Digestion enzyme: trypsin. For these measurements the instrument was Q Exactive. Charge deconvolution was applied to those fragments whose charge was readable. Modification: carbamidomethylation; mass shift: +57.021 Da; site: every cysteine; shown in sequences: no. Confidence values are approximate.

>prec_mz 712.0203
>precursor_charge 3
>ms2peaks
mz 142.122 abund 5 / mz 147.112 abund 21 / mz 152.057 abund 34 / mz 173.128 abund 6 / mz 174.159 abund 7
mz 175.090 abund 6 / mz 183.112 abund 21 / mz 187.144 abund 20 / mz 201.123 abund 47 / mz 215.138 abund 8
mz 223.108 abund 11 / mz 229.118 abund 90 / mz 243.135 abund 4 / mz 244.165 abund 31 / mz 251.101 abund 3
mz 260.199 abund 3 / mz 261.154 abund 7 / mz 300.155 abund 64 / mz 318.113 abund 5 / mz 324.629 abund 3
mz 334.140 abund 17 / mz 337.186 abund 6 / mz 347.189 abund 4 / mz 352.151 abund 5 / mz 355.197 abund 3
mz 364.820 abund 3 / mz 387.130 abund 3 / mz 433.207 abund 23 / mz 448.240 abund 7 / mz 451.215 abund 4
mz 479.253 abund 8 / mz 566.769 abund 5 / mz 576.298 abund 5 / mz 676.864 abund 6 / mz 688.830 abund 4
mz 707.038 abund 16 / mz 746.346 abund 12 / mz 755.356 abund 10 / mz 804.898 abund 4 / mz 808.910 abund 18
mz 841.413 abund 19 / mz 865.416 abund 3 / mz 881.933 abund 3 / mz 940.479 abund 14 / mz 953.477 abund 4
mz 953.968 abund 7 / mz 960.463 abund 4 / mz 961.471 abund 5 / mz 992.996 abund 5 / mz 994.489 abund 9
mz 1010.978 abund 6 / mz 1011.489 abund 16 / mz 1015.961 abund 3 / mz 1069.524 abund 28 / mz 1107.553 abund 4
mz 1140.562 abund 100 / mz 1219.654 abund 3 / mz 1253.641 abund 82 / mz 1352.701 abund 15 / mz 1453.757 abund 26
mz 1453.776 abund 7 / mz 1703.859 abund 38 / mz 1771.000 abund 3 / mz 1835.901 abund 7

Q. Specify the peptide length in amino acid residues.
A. Peptide length = 19 residues.

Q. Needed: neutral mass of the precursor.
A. M = (m/z − 1.00728) × 3 = 2133.039 Da.

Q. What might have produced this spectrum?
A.
- IDAMSYTVIAEVQHQTAEK, 99%

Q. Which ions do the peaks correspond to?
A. y10 (1140.562); b2 (229.118); y11 (1253.641); b3 (300.155); a2 (201.123); y15 (1703.859); y9 (1069.524); y13 (1453.757); y1 (147.112); y7 (841.413); y14(2+) (808.910); int SYT-18 (334.140); y12 (1352.701); y8 (940.479); int SY-28 (223.108); b9 (994.489); y4 (448.240); y12(2+) (676.864); y18(2+) (1010.978); y5 (576.298); int DAM (318.113); int SYT (352.151); y17(2+) (953.477); int SYTV (451.215); y3 (347.189); int SY (251.101)

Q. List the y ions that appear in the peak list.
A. y1, y3, y4, y5, y7, y8, y9, y10, y11, y12, y13, y14, y15, y17 and y18.

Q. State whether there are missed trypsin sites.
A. No missed cleavages.